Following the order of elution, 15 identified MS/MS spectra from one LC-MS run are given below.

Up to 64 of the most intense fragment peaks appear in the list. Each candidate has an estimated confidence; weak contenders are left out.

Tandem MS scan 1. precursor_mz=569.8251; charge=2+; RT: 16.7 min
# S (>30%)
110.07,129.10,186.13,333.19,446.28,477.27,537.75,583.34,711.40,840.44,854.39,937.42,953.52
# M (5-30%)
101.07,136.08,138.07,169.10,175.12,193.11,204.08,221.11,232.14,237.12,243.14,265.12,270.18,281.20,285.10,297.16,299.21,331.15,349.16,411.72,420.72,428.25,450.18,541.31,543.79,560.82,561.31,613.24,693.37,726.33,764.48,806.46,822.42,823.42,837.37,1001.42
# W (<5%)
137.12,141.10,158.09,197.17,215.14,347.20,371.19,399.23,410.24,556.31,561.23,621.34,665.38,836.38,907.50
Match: GKLEQHLTGR
Confidence in the match: very high, 99%
Competing matches: nothing close
PTMs: none; Precursor mass error: +8.9 ppm; Bond coverage: 9 of 9; From protein: Elongation factor-like GTPase 1 (EFL1, Q7Z2Z2); Position in protein: 805-814
Annotated peaks: 101.07 immonium Q, 110.07 immonium H, 158.09 y1-17, 169.10 b2-17, 175.12 y1, 186.13 b2, 215.14 internal LT, 232.14 y2, 243.14 internal LE, 281.20 b3-18, 299.21 b3, 333.19 y3, 347.20 y6-18^2+, 371.19 internal LEQ, 410.24 b4-18, 411.72 y7-18^2+, 420.72 y7^2+, 428.25 b4, 446.28 y4, 477.27 y8^2+, 541.31 y9^2+, 556.31 b5, 560.82 prec-18^2+, 561.31 prec-17^2+, 583.34 y5, 665.38 a6, 693.37 b6, 711.40 y6, 806.46 b7, 823.42 y7-17, 840.44 y7, 907.50 b8, 953.52 y8
Looks chimeric with: HM(+15.99)QLYC(+57.02)DR, charge 2, m/z 569.75; its peaks: 285.10 b2, 450.18 y3, 613.24 y4, 726.33 y5, 854.39 y6, 1001.42 y7

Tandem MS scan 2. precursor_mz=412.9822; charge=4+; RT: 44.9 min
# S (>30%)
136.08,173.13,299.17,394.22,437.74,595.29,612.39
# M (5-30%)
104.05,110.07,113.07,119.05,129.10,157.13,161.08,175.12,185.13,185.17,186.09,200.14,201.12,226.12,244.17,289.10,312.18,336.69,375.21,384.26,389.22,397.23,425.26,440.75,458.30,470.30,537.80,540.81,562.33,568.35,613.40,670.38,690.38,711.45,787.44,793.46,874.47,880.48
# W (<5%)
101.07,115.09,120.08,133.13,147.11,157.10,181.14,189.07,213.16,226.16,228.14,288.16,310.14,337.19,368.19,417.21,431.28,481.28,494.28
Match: IANLYSISPQHIHR
Confidence in the match: very high, 99%
Competing matches: nothing close
PTMs: none; Precursor mass error: +9.2 ppm; Bond coverage: 11 of 13; From protein: Transcription factor CP2-like protein 1 (TFCP2L1, Q9NZI6); Position in protein: 418-431
Annotated peaks: 101.07 immonium Q, 110.07 immonium H, 136.08 immonium Y, 157.13 a2, 173.13 internal SI-28, 175.12 y1, 185.13 b2, 186.09 internal AN, 200.14 internal NL-28, 201.12 internal SI, 226.12 internal PQ, 228.14 internal NL, 288.16 internal SIS, 299.17 b3, 312.18 y2, 337.19 y5-17^2+, 394.22 y6^2+, 425.26 y3, 437.74 y7^2+, 494.28 y8^2+, 537.80 y9^2+, 562.33 y4, 690.38 y5, 787.44 y6, 874.47 y7

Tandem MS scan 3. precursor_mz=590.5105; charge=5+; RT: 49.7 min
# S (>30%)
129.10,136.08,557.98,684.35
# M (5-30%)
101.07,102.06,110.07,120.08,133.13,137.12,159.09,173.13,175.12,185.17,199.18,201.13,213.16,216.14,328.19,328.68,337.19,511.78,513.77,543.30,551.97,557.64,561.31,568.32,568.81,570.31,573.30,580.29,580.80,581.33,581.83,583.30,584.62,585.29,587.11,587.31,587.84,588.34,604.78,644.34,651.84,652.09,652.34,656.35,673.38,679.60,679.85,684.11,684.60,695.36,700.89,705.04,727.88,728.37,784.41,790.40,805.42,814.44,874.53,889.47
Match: SKEAYEKDEQINLLKEELDQQNKR
Confidence in the match: high, 90%
Competing matches: nothing close
PTMs: none; Precursor mass error: +9.3 ppm; Bond coverage: 9 of 23; From protein: Golgin subfamily A member 4 (GOLGA4, Q13439); Position in protein: 1471-1494
Annotated peaks: 101.07 immonium Q, 102.06 immonium E, 136.08 immonium Y, 175.12 y1, 216.14 b2, 328.68 y5-17^2+, 337.19 y5^2+, 543.30 y13^3+, 580.29 y9^2+, 587.11 prec-17^5+, 587.31 prec-17^5+ isotope, 604.78 b10^2+, 644.34 y10^2+, 656.35 y5-17, 673.38 y5, 700.89 y11^2+, 705.04 y17^3+, 814.44 y13^2+

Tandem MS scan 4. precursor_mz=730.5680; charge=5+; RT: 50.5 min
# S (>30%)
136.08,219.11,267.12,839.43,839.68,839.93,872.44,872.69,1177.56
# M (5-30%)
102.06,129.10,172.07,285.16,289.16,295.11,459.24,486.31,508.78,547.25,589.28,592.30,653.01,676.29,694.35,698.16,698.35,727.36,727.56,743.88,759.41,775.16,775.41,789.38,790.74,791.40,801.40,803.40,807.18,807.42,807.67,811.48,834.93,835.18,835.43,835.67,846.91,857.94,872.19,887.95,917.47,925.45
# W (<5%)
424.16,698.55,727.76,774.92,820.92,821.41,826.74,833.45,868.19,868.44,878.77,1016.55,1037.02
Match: YMEENDQLKKGAAVDGGKLDVGNAEVKLEEENR
Confidence in the match: high, 90%
Competing matches: nothing close
PTMs: none; Precursor mass error: +8.2 ppm; Bond coverage: 14 of 32; From protein: B-cell receptor-associated protein 31 (BCAP31, P51572); Position in protein: 150-182
Annotated peaks: 102.06 immonium E, 136.08 immonium Y, 267.12 a2, 289.16 y2, 295.11 b2, 424.16 b3, 459.24 y7^2+, 508.78 y8^2+, 547.25 y4, 653.01 y18^3+, 676.29 y5, 694.35 y12^2+, 743.88 y13^2+, 789.38 y6, 790.74 y23^3+, 801.40 y14^2+, 846.91 b15^2+, 857.94 y15^2+, 917.47 y7, 1016.55 y8

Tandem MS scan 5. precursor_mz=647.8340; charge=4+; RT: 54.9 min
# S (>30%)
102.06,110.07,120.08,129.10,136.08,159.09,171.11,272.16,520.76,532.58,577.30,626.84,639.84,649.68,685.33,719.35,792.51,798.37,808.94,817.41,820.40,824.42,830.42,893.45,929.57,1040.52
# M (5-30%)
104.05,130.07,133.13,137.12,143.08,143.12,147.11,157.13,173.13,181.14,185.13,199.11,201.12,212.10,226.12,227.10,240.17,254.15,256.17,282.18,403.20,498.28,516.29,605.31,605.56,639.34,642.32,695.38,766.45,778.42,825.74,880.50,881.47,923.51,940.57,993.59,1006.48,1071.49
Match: IGPQLKELNPEEGEMVEEKYQK
Confidence in the match: high, 90%
Competing matches: nothing close
PTMs: none; Precursor mass error: +8.8 ppm; Bond coverage: 8 of 21; From protein: Microtubule-actin cross-linking factor 1, isoforms 6/7 (MACF1, O94854); Position in protein: 1970-1991
Annotated peaks: 102.06 immonium E, 104.05 immonium M, 129.10 y1-18, 136.08 immonium Y, 143.12 a2, 147.11 y1, 171.11 b2, 240.17 a3, 532.58 y13^3+, 685.33 y11^2+, 695.38 y5, 766.45 b7, 798.37 y13^2+, 824.42 y6, 825.74 y21^3+, 993.59 b9

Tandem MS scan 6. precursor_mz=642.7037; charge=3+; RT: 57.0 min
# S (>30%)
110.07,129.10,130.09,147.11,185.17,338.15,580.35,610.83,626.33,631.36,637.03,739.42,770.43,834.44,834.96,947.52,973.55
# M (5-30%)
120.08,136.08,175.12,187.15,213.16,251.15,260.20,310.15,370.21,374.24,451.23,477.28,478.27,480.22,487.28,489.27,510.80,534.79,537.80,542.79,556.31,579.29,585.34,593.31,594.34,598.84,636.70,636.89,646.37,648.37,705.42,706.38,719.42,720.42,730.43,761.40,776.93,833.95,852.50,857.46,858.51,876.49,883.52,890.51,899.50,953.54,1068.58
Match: LVFRDVKDTILHDNLK
Confidence in the match: very high, 99%
Competing matches: nothing close
PTMs: none; Precursor mass error: +8.2 ppm; Bond coverage: 12 of 15; From protein: Guanine nucleotide-binding protein subunit alpha-13 (GNA13, Q14344); Position in protein: 357-372
Annotated peaks: 110.07 immonium H, 120.08 immonium F, 129.10 y1-18, 130.09 y1-17, 147.11 y1, 185.17 a2, 213.16 b2, 251.15 internal LH, 260.20 y2, 370.21 y6^2+, 374.24 y3, 477.28 y8^2+, 478.27 b8-18^2+, 480.22 internal LHDN, 487.28 b8^2+, 489.27 y4, 534.79 y9^2+, 537.80 b9^2+, 585.34 b10-18^2+, 594.34 b10^2+, 598.84 y10^2+, 626.33 y5, 631.36 b5, 636.70 prec-18^3+, 637.03 prec-17^3+, 648.37 y11^2+, 719.42 b12^2+, 730.43 b6, 739.42 y6, 776.93 b13^2+, 833.95 b14^2+, 852.50 y7, 857.46 y14^2+, 858.51 b7, 890.51 b15^2+, 953.54 y8, 973.55 b8, 1068.58 y9

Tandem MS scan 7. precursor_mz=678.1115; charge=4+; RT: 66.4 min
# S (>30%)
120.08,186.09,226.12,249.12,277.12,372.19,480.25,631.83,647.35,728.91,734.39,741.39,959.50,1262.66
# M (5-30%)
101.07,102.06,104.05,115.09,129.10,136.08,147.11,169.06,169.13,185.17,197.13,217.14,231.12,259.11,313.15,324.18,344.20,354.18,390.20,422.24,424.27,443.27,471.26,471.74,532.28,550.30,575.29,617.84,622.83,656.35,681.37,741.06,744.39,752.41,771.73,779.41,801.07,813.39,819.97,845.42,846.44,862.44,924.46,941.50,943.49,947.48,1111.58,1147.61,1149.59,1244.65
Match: EFLVPSREPGKFYSLPQSPQQFK
Confidence in the match: high, 90%
Competing matches: nothing close
PTMs: none; Precursor mass error: +7.6 ppm; Bond coverage: 10 of 22; From protein: Aspartate--tRNA ligase, mitochondrial (DARS2, Q6PI48); Position in protein: 225-247
Annotated peaks: 101.07 immonium Q, 102.06 a1, 120.08 immonium F, 129.10 y1-18, 136.08 immonium Y, 147.11 y1, 169.13 internal VP-28, 197.13 internal VP, 226.12 internal PQ, 249.12 a2, 259.11 b2-18, 277.12 b2, 313.15 internal PQS, 324.18 y5^2+, 354.18 internal PQQ, 372.19 b3-18, 390.20 b3, 422.24 y3, 471.74 y8-17^2+, 480.25 y8^2+, 550.30 y4, 647.35 y5, 734.39 y6, 741.06 y19^3+, 741.39 y19^3+ isotope, 845.42 y7-17, 862.44 y7, 959.50 y8

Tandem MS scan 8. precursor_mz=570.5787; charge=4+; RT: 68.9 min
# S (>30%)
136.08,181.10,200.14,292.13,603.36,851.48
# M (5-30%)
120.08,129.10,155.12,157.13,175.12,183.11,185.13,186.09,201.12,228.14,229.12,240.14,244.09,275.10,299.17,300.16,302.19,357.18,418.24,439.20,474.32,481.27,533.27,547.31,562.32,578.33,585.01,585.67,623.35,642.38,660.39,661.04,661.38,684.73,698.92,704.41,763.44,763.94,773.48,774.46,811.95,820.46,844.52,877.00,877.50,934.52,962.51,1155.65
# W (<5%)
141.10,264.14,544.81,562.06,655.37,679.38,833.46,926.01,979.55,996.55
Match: NLALDINELKPGNLLKDKDR
Confidence in the match: very high, 99%
Competing matches: nothing close
PTMs: none; Precursor mass error: +9.3 ppm; Bond coverage: 13 of 19; From protein: CCR4-NOT transcription complex subunit 1 (CNOT1, A5YKK6); Position in protein: 1289-1308
Annotated peaks: 175.12 y1, 200.14 a2, 228.14 b2, 299.17 b3, 300.16 internal ALD, 357.18 internal INE, 418.24 y3, 533.27 y4, 547.31 y14^3+, 578.33 y10^2+, 585.01 y15^3+, 623.35 y16^3+, 642.38 y11^2+, 661.04 y17^3+, 661.38 y17^3+ isotope, 684.73 y18^3+, 698.92 y12^2+, 763.44 y13^2+, 763.94 y13^2+ isotope, 774.46 y6, 811.95 y14-17^2+, 820.46 y14^2+, 877.00 y15^2+, 877.50 y15^2+ isotope, 926.01 y16-17^2+, 934.52 y16^2+, 1155.65 y10

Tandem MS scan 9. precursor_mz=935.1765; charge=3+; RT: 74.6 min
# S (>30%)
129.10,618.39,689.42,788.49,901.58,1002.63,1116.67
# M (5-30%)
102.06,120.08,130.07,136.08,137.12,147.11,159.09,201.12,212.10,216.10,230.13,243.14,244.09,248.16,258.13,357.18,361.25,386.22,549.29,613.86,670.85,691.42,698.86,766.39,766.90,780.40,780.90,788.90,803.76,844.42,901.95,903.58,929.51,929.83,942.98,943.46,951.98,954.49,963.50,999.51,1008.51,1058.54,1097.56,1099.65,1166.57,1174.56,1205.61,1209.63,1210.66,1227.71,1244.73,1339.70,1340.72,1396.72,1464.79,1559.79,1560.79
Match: WAKPKELEDLEGYQNTIVAGSLITK
Confidence in the match: very high, 99%
Competing matches: nothing close
PTMs: none; Precursor mass error: +9.7 ppm; Bond coverage: 16 of 24; From protein: Pre-mRNA-processing factor 40 homolog A (PRPF40A, O75400); Position in protein: 209-233
Annotated peaks: 102.06 immonium E, 129.10 y1-18, 136.08 immonium Y, 147.11 y1, 159.09 immonium W, 201.12 internal SL, 216.10 internal NT, 230.13 a2, 243.14 internal EL, 248.16 y2, 258.13 b2, 361.25 y3, 386.22 b3, 549.29 b9^2+, 613.86 y12-18^2+, 618.39 y6, 689.42 y7, 698.86 b12^2+, 780.40 b13^2+, 780.90 b13^2+ isotope, 788.49 y8, 844.42 b14^2+, 901.58 y9, 929.51 prec-17^3+, 942.98 b16-18^2+, 943.46 b16-17^2+, 951.98 b16^2+, 999.51 b17-18^2+, 1002.63 y10, 1008.51 b17^2+, 1097.56 b9, 1099.65 y11-17, 1116.67 y11, 1210.66 b10, 1227.71 y12-17, 1244.73 y12, 1339.70 b11, 1396.72 b12, 1559.79 b13, 1560.79 b13 isotope

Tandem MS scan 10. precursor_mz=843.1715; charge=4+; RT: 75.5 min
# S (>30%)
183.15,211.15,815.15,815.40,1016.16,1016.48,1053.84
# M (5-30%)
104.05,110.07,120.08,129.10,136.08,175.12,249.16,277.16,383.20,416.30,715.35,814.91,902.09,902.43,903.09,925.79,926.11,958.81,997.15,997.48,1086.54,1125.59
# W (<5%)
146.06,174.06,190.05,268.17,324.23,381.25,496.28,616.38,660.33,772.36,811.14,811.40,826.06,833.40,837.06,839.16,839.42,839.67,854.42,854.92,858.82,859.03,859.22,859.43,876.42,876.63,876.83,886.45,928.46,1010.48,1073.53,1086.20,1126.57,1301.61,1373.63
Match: LPIGDVATQYFADRDMFC(+57.02)AGRVPEEDLKR
Confidence in the match: high, 90%
Competing matches: nothing close
PTMs: carbamidomethylation on C18; Precursor mass error: +8.5 ppm; Bond coverage: 12 of 28; From protein: T-complex protein 1 subunit eta (CCT7, Q99832); Position in protein: 293-321
Annotated peaks: 104.05 immonium M, 120.08 immonium F, 136.08 immonium Y, 175.12 y1, 183.15 a2, 211.15 b2, 268.17 internal PIG, 324.23 b3, 381.25 b4, 383.20 internal PIGD, 416.30 y3, 496.28 b5, 660.33 y16^3+, 854.42 y14^2+, 854.92 y14^2+ isotope, 886.45 y7, 902.09 y22^3+, 902.43 y22^3+ isotope, 925.79 y23^3+, 958.81 y24^3+, 997.15 y25^3+, 997.48 y25^3+ isotope, 1016.16 y26^3+, 1053.84 y27^3+, 1086.20 y28^3+, 1086.54 y28^3+ isotope

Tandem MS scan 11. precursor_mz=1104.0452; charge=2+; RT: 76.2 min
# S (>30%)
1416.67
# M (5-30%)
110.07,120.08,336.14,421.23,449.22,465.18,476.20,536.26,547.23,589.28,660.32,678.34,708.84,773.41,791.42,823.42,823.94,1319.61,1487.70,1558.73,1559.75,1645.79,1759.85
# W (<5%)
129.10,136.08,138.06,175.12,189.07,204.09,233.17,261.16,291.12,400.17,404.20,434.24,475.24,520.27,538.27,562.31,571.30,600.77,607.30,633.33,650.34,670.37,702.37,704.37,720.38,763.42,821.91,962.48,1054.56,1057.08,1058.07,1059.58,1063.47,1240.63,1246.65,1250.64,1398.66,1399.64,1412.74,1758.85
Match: GMFLISAAPPEMYEVHTASR
Confidence in the match: very high, 99%
Competing matches: nothing close
PTMs: none; Precursor mass error: +9.4 ppm; Bond coverage: 13 of 19; From protein: Rho guanine nucleotide exchange factor 2 (ARHGEF2, Q92974); Position in protein: 537-556
Annotated peaks: 110.07 immonium H, 120.08 immonium F, 136.08 immonium Y, 175.12 y1, 189.07 b2, 233.17 internal FL-28, 261.16 internal FL, 336.14 b3, 421.23 a4, 434.24 y4, 449.22 b4, 562.31 b5, 571.30 y5, 660.32 y11^2+, 670.37 y6, 702.37 b7-18, 708.84 y12^2+, 720.38 b7, 763.42 a8, 773.41 b8-18, 791.42 b8, 962.48 y8, 1319.61 y11, 1398.66 y12-18, 1399.64 y12-17, 1416.67 y12, 1487.70 y13, 1558.73 y14, 1559.75 y14 isotope, 1645.79 y15, 1758.85 y16, 1759.85 y16 isotope

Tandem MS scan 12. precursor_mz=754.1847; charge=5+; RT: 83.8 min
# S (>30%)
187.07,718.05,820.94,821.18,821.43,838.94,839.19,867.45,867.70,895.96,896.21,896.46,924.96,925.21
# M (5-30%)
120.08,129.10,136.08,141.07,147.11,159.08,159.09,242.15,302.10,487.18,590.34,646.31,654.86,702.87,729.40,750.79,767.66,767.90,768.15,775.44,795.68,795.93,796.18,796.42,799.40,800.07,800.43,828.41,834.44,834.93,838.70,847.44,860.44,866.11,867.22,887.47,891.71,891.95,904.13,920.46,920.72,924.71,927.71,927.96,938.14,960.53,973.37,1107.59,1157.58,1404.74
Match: ADDNATIRVTNLSEDTRETDLQELFRPFGSISR
Confidence in the match: high, 90%
Competing matches: nothing close
PTMs: none; Precursor mass error: +8.3 ppm; Bond coverage: 11 of 32; From protein: Eukaryotic translation initiation factor 3 subunit G (EIF3G, O75821); Position in protein: 235-267
Annotated peaks: 120.08 immonium F, 159.08 a2, 187.07 b2, 302.10 b3, 487.18 b5, 590.34 y10^2+, 654.86 y11^2+, 718.05 y18^3+, 775.44 y13^2+, 799.40 y20^3+, 828.41 y21^3+, 866.11 y22^3+, 904.13 y23^3+, 927.96 b17-18^2+

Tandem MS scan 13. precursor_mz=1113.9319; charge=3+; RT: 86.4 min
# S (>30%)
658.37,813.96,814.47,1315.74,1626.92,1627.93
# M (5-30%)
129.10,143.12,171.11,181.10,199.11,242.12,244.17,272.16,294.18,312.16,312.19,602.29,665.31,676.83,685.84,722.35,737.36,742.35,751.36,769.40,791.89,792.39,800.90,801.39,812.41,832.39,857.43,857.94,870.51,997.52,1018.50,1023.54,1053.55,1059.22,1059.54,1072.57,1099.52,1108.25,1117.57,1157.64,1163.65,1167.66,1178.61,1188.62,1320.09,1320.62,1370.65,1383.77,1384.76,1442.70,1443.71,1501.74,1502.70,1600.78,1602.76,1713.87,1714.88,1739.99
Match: VATPVDWKDGDSVMVLPTIPEEEAKKLFPK
Confidence in the match: high, 90%
Competing matches: nothing close
PTMs: none; Precursor mass error: +8.0 ppm; Bond coverage: 9 of 29; From protein: Peroxiredoxin-6 (PRDX6, P30041); Position in protein: 175-204
Annotated peaks: 129.10 y1-18, 143.12 a2, 171.11 b2, 181.10 internal TP-18, 199.11 internal TP, 244.17 y2, 272.16 b3, 294.18 internal LPT-18, 312.16 internal PVD, 312.19 internal LPT, 658.37 y11^2+, 676.83 b13-18^2+, 685.84 b13^2+, 742.35 b14-18^2+, 751.36 b14^2+, 769.40 b7, 791.89 b15-18^2+, 792.39 b15-17^2+, 800.90 b15^2+, 813.96 y14^2+, 814.47 y14^2+ isotope, 857.43 b16^2+, 870.51 y15^2+, 1023.54 y27^3+, 1108.25 prec-17^3+, 1117.57 b21-17^2+, 1315.74 y11, 1370.65 b13, 1600.78 b15, 1626.92 y14, 1627.93 y14 isotope, 1713.87 b16, 1714.88 b16 isotope

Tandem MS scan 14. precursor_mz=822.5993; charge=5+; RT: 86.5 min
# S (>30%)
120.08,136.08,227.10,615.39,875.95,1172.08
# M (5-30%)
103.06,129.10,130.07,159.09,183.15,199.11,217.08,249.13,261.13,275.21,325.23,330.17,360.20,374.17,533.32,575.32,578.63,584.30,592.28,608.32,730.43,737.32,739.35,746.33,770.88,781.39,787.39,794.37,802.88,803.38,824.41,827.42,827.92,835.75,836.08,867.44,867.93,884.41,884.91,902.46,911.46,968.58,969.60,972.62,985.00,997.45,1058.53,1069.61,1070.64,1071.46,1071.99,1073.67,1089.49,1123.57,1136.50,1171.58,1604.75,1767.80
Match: YPVKPEEMDWSELYPEFFAPLTQNQSHDDPKDKK
Confidence in the match: high, 90%
Competing matches: nothing close
PTMs: none; Precursor mass error: +9.7 ppm; Bond coverage: 14 of 33; From protein: tRNA (guanine-N(7)-)-methyltransferase (METTL1, Q9UBP6); Position in protein: 37-70
Annotated peaks: 120.08 immonium F, 129.10 y1-18, 136.08 immonium Y, 159.09 immonium W, 199.11 internal PE-28, 217.08 internal SE, 227.10 internal PE, 261.13 b2, 275.21 y2, 325.23 internal PVK, 330.17 internal SEL, 360.20 b3, 374.17 internal PEF, 584.30 y15^3+, 592.28 internal PEFFA, 615.39 y5, 737.32 b12-18^2+, 746.33 b12^2+, 770.88 y13^2+, 781.39 y20^3+, 794.37 b13-17^2+, 802.88 b13^2+, 803.38 b13^2+ isotope, 827.42 y14^2+, 827.92 y14^2+ isotope, 835.75 y21^3+, 836.08 y21^3+ isotope, 867.44 y15-17^2+, 875.95 y15^2+, 884.41 b14^2+, 902.46 y16-18^2+, 911.46 y16^2+, 985.00 y17^2+, 997.45 b16^2+, 1058.53 y18^2+, 1089.49 b9, 1171.58 y20^2+, 1172.08 y20^2+ isotope, 1604.75 b13, 1767.80 b14

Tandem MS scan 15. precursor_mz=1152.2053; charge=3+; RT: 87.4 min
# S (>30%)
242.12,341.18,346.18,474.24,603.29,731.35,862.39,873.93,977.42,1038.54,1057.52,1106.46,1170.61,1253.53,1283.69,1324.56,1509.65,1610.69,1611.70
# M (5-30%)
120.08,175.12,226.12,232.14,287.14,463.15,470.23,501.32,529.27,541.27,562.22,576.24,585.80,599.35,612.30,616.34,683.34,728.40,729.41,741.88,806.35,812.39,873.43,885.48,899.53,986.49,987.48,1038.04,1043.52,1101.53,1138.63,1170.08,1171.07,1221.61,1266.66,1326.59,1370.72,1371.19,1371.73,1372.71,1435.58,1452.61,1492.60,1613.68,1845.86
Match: LGATKQEEEALLSEMDVTGQAFEDMQEQNGR
Confidence in the match: very high, 99%
Competing matches: nothing close
PTMs: none; Precursor mass error: +8.0 ppm; Bond coverage: 22 of 30; From protein: E3 ubiquitin-protein ligase BRE1B (RNF40, O75150); Position in protein: 744-774
Annotated peaks: 120.08 immonium F, 175.12 y1, 232.14 y2, 287.14 internal TGQ, 346.18 y3, 463.15 internal SEMD, 474.24 y4, 529.27 b10^2+, 585.80 b11^2+, 599.35 b6, 603.29 y5, 728.40 b7, 731.35 y6, 741.88 b14-17^2+, 862.39 y7, 873.43 b16^2+, 873.93 b16^2+ isotope, 977.42 y8, 986.49 b9, 1057.52 b10, 1101.53 b21^2+, 1106.46 y9, 1170.61 b11, 1253.53 y10, 1266.66 b12-17, 1283.69 b12, 1324.56 y11, 1370.72 b13, 1371.73 b13 isotope, 1452.61 y12, 1509.65 y13, 1610.69 y14, 1611.70 y14 isotope

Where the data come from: Derived from Homo sapiens. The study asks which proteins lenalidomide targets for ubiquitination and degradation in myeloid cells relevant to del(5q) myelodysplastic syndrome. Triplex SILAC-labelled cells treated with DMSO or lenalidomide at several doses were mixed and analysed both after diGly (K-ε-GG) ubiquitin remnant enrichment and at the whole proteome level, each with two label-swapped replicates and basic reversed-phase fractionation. Sample conditions: extract: whole proteome; method: triplex SILAC (light/medium/heavy), basic reversed-phase fractionation, Q Exactive; silac mix: light DMSO, medium lenalidomide 1 uM, heavy lenalidomide 10 uM; fraction: 19. Enzyme used for proteolysis: trypsin. Fragmentation: HCD.